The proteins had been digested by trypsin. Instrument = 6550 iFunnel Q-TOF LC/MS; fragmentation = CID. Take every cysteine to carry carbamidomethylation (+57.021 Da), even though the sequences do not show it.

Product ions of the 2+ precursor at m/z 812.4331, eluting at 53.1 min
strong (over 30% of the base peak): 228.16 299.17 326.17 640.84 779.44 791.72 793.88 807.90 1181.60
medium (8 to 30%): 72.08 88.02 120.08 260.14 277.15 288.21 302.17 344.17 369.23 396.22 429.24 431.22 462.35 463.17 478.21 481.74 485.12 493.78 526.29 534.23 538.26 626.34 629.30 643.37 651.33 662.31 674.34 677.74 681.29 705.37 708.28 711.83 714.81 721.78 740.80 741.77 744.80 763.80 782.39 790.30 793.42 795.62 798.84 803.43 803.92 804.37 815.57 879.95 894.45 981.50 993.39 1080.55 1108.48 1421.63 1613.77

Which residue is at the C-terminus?
R, arginine.

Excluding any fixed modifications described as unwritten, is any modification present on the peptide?
No, none.

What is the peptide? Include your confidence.
LTEVTVSDKLESFR
Confidence in the match: secure

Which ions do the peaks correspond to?
72.08 (immonium V) | 120.08 (immonium F) | 326.17 (b_3-H2O) | 429.24 (internal EVTV) | 526.29 (b_5-H2O) | 538.26 (y_4) | 640.84 (y_11^2) | 643.37 (b_6) | 705.37 (y_12^2) | 779.44 (y_6) | 803.43 (p-H2O^2) | 803.92 (p-NH3^2) | 981.50 (y_8) | 1080.55 (y_9) | 1181.60 (y_10)

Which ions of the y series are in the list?
y4, y6, y8, y9, y10, y11 and y12.

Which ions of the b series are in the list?
b6.

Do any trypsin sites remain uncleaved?
Yes, 1; the enzyme did not cut after K9.

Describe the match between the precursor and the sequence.
Using the theoretical m/z of 812.4331, one obtains an error of +0.1 ppm.